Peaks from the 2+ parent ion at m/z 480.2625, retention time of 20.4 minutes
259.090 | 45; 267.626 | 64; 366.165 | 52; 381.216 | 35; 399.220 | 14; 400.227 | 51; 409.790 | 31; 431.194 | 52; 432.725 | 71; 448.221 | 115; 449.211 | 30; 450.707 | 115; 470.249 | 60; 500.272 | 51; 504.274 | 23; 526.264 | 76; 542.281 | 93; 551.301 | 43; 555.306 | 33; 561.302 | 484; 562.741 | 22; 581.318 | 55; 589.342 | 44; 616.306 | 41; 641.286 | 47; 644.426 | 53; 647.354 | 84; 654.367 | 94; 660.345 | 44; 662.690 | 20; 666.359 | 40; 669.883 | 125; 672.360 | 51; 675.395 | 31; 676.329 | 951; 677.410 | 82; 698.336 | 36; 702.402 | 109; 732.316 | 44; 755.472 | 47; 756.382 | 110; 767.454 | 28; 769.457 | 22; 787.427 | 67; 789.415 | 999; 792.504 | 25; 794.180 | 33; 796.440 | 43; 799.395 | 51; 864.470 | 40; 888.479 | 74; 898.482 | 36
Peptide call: AVLDLSADR
Certainty: 0.99
Runners-up: none close
Modifications: none; Formula: C40H70N12O15; Intensity explained: 54%; Bonds covered: 5 of 8; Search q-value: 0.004; Neutral mass: 958.510 Da; Order not fixed by the main ion series: S6-R9
Peak assignments: y7 (789.415), y6 (676.329), y5 (561.302), y4 (448.221), y8 (888.479), y4-NH3 (431.194), b4-H2O (381.216), b4 (399.220)

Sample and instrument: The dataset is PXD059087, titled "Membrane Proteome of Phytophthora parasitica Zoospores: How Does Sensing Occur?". Source species: Phytophthora nicotianae. Experimental condition: material: zoospore flagella membrane fraction; time: zoospore stage; medium: V8 liquid medium, then 2% water agar for 7 days, zoospores released in water; extract: membrane-enriched (Mem-PER), SDS-PAGE gel band in-gel tryptic digest. The proteins were cleaved with trypsin. Acquisition was done on timsTOF Pro.